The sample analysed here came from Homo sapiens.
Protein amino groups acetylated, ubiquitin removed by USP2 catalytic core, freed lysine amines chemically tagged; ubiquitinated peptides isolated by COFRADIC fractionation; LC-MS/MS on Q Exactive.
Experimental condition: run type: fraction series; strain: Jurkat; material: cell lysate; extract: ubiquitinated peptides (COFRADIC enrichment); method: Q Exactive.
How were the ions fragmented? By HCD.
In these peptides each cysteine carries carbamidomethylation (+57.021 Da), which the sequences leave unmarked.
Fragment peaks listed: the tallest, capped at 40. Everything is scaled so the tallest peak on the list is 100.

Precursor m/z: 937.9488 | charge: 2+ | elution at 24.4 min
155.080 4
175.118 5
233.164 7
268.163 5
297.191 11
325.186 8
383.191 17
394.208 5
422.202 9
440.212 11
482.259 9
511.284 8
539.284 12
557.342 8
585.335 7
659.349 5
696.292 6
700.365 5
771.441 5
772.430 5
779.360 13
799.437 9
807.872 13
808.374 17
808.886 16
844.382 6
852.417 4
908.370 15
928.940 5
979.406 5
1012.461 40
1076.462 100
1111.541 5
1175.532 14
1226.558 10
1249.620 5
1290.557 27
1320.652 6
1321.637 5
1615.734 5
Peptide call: FIGPGIDVPAPDM(ox)STGER
Certainty: high
Modified residues: oxidation on M13 | Calculated monoisotopic mass: 1873.8880 Da | Backbone bonds with an ion: 9 of 17 | Residues the ladder does not order: F1-I2, P4-I6, P11-D12, M13-E17
Marked peaks:
1076.462: y10
1012.461: y10-CH4SO
1290.557: y12
383.191: int(PGID)
808.374: y16^2 iso1
908.370: y8
1175.532: y11
807.872: y16^2
779.360: y15^2
1226.558: y12-CH4SO
799.437: b8
482.259: int(PGIDV)
557.342: a6
325.186: int(IGPG)
585.335: b6
233.164: a2
696.292: y6
175.118: y1
268.163: int(IGP)
700.365: b7
928.940: precursor-H2O^2
771.441: a8
979.406: y9
155.080: int(GP)